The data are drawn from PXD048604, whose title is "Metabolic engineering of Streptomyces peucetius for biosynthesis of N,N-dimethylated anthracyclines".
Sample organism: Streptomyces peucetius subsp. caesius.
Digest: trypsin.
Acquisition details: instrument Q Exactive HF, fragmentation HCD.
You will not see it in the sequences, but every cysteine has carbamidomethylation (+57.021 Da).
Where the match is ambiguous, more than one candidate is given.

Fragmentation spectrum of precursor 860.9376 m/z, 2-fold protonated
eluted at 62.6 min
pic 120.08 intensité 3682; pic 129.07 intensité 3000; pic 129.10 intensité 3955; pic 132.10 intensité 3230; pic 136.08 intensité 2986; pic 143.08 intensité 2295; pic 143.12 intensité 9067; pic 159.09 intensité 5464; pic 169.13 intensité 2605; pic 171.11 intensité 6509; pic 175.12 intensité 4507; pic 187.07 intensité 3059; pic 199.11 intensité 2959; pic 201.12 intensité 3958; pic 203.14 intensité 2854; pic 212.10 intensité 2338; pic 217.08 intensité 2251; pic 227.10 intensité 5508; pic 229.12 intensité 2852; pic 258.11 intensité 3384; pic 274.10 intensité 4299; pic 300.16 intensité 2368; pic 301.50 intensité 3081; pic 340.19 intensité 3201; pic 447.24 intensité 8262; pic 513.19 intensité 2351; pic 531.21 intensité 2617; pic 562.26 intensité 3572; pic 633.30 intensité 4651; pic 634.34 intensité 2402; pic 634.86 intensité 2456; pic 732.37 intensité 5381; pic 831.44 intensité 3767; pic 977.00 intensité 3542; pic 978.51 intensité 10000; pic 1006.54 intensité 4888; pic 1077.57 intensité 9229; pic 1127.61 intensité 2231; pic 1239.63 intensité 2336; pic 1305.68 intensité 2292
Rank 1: AGESADIVFVVADGGWK - 0.99
Modifications: none
Elemental formula: C78H117N19O25
Calculated mass: 1719.8468 Da
Mass error: +8.0 ppm
Matched intensity: 66%
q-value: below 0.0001
Observed mass: 1719.861 Da
Order not shown by the fragments: A1-G2, S4-A5, G14-K17
Peaks accounted for:
pic 120.08 intensité 3682 (immonium F); pic 129.07 intensité 3000 (b2); pic 129.10 intensité 3955 (y1-H2O); pic 132.10 intensité 3230 (?); pic 136.08 intensité 2986 (?); pic 143.08 intensité 2295 (?); pic 143.12 intensité 9067 (internal VA-CO); pic 159.09 intensité 5464 (immonium W); pic 169.13 intensité 2605 (?); pic 171.11 intensité 6509 (internal VA); pic 175.12 intensité 4507 (?); pic 187.07 intensité 3059 (internal GE); pic 199.11 intensité 2959 (?); pic 201.12 intensité 3958 (internal DI-CO); pic 203.14 intensité 2854 (?); pic 212.10 intensité 2338 (?); pic 217.08 intensité 2251 (internal ES); pic 227.10 intensité 5508 (?); pic 229.12 intensité 2852 (internal DI); pic 258.11 intensité 3384 (b3); pic 274.10 intensité 4299 (internal GES); pic 300.16 intensité 2368 (internal ADI); pic 301.50 intensité 3081 (?); pic 340.19 intensité 3201 (?); pic 447.24 intensité 8262 (y4); pic 513.19 intensité 2351 (b6-H2O); pic 531.21 intensité 2617 (b6); pic 562.26 intensité 3572 (y5); pic 633.30 intensité 4651 (y6); pic 634.34 intensité 2402 (?); pic 634.86 intensité 2456 (?); pic 732.37 intensité 5381 (y7); pic 831.44 intensité 3767 (y8); pic 977.00 intensité 3542 (?); pic 978.51 intensité 10000 (y9); pic 1006.54 intensité 4888 (?); pic 1077.57 intensité 9229 (y10); pic 1127.61 intensité 2231 (?); pic 1239.63 intensité 2336 (?); pic 1305.68 intensité 2292 (y12)